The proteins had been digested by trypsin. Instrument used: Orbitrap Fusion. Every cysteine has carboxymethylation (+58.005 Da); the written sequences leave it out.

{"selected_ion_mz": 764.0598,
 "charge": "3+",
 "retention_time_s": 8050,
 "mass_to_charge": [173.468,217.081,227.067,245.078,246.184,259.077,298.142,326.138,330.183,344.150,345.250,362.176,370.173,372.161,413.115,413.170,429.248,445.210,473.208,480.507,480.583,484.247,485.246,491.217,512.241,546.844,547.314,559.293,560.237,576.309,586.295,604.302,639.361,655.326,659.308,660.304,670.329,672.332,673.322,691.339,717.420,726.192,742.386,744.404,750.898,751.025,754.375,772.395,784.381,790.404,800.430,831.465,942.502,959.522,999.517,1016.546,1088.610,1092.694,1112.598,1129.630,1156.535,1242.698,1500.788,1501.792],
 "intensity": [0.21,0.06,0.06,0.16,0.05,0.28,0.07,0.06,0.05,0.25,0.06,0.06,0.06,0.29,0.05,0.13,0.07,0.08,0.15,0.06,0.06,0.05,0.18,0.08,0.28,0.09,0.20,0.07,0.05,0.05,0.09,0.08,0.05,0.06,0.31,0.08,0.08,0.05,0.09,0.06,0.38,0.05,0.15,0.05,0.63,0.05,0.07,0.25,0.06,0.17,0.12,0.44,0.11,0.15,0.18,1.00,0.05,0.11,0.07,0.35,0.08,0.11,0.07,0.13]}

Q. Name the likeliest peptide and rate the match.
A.
* EDVFLSVPCILGQNGISDVVK, probability 0.99

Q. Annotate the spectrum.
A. 217.081 a2+, 227.067 b2-H2O+, 245.078 b2+, 246.184 y2+, 259.077 int(PC), 326.138 b3-H2O+, 344.150 b3+, 345.250 y3+, 362.176 int(DVF), 372.161 int(PCI), 473.208 b4-H2O+, 485.246 int(PCIL), 491.217 b4+, 547.314 y5+, 576.309 a5+, 586.295 b5-H2O+, 604.302 b5+, 670.329 int(PCILGQ), 673.322 b6-H2O+, 691.339 b6+, 717.420 y7+, 742.386 y14-NH3++, 750.898 y14++, 772.395 b7-H2O+, 790.404 b7+, 800.430 y15++, 831.465 y8+, 942.502 y9-NH3+, 959.522 y9+, 999.517 y10-NH3+, 1016.546 y10+, 1112.598 y11-NH3+, 1129.630 y11+, 1500.788 y14+